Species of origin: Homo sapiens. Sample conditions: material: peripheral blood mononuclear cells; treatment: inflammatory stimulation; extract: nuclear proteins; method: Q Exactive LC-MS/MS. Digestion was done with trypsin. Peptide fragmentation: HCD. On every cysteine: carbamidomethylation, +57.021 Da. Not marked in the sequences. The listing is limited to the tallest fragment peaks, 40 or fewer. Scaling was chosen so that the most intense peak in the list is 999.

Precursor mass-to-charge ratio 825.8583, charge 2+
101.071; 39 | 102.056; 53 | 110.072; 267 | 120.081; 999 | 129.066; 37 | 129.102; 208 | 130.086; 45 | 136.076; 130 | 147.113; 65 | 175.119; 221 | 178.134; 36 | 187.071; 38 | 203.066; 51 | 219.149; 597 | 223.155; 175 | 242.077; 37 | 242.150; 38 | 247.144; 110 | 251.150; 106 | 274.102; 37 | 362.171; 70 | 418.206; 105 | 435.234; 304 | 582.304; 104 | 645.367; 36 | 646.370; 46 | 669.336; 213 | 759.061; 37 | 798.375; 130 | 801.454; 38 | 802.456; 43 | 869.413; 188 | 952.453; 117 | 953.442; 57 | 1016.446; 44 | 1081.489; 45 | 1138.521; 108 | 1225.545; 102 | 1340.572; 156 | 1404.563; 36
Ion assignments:
  175.119 y1
  435.234 y3
  582.304 y4
  669.336 y5
  798.375 y6
  869.413 y7
  1016.446 y8
  1404.563 y12
  247.144 b2
  362.171 b3
  418.206 y3-NH3
  952.453 y8-CH4SO
  1081.489 y9-CH4SO
  1138.521 y10-CH4SO
  1225.545 y11-CH4SO
  1340.572 y12-CH4SO
  219.149 a2
  187.071 internal GE
  203.066 internal DS
  274.102 internal SGE
  102.056 E immonium
  120.081 F immonium
  136.076 Y immonium
Best candidate: FVDSGEM(ox)AESFPYR
Confidence: 98%
Calculated monoisotopic mass: 1649.7032 Da; Precursor error: -0.7 ppm; Explained intensity: 75%; Backbone bonds with an ion: 9 of 13; Organism: Homo sapiens; Observed mass: 1649.702 Da; Order taken from the database: F1-V2, S4-E6, P12-Y13